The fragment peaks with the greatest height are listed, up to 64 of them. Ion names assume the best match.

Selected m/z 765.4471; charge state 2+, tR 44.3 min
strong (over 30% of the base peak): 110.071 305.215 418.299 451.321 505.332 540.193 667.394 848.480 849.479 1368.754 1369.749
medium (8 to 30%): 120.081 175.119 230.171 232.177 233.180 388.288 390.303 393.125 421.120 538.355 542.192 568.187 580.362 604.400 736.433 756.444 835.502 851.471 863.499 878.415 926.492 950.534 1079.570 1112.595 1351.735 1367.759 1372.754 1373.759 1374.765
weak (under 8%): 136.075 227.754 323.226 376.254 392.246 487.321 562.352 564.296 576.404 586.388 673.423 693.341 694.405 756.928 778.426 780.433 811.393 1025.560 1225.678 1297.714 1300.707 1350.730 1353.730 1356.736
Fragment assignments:
- y1 +K[TMTpro], 451.32
- y2 +E, 580.36
- y3 +S, 667.39
- y5 +C[Carbamidomethyl]V, 926.49
- y6 +V, 1025.56
- y7 +S, 1112.60
- b1 +[TMTpro]-L, 418.30
- b2 +S, 505.33
- b3 +V, 604.40
- b5 +C[Carbamidomethyl]V, 863.50
- b6 +S, 950.53
- b7 +E, 1079.57
- y2-H2O, 562.35
- b2-H2O, 487.32
- b3-H2O, 586.39
- a1, 390.30
- a3, 576.40
- a5, 835.50
- precursor-H2O++, 756.44
- precursor-NH3++, 756.93
- whole tag, 305.22
Best candidate: [TMTpro]-LSVC[Carbamidomethyl]VSEK[TMTpro]
Conf.: 99%
PTMs: a TMTpro tag on the N-terminus, carbamidomethylation on C4 and a TMTpro tag on K8
Theoretical neutral mass: 1528.8780 Da
Precursor error: +1.1 ppm
Bond coverage: 6 of 7
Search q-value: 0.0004
Protein: DIS3-like exonuclease 2 (DIS3L2, Q8IYB7)
Position in protein: 193-200
Observed mass: 1528.880 Da
Residues whose order the peaks leave open: C4-V5

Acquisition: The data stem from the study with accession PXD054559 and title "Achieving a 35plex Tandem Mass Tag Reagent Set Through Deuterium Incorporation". The sample derives from Homo sapiens. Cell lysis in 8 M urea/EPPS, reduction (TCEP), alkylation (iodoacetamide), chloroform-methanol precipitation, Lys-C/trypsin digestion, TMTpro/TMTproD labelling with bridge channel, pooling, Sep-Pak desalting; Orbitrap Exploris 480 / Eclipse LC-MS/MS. Sample details: material: cells. Digested with trypsin. Fragmentation = HCD.